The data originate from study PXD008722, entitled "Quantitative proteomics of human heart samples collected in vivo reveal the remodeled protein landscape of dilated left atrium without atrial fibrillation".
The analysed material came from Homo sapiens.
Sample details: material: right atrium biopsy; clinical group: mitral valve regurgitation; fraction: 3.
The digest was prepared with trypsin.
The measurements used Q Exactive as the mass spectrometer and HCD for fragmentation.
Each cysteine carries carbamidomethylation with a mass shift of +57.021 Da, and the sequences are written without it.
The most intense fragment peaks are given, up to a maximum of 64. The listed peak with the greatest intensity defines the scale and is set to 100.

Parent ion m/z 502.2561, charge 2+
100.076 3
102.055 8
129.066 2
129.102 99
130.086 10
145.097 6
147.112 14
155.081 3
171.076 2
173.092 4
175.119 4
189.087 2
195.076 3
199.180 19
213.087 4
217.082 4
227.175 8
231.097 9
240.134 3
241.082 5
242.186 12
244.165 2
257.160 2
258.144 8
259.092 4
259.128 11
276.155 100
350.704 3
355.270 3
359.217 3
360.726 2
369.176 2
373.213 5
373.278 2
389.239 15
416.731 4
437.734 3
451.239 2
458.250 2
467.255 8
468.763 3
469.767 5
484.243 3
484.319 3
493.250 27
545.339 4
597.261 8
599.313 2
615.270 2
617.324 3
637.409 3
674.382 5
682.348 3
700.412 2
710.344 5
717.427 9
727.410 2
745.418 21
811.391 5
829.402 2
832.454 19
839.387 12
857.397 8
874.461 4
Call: EEAERLEK
Confidence: 0.99
Other candidates: -
Elemental formula: C41H70N12O17; Calculated monoisotopic mass: 1002.4982 Da; Share of listed intensity explained: 69%; Backbone bonds with an ion: 7 of 7; From protein: Radixin (RDX, P35241); Position in protein: 384-391
Peak assignments:
y1	147.112
y2	276.155
y3	389.239
y4	545.339
y5	674.382
y6	745.418
y6^2	373.213
y7	874.461
y7^2	437.734
b2	259.092
b5	615.270
b7	857.397
y1-H2O	129.102
y1-NH3	130.086
y2-H2O	258.144
y2-NH3	259.128
y6-H2O	727.410
b2-H2O	241.082
b5-H2O	597.261
b6-H2O	710.344
b7-H2O	839.387
a1	102.055
a2	231.097
a7	829.402
prec-H2O^2	493.250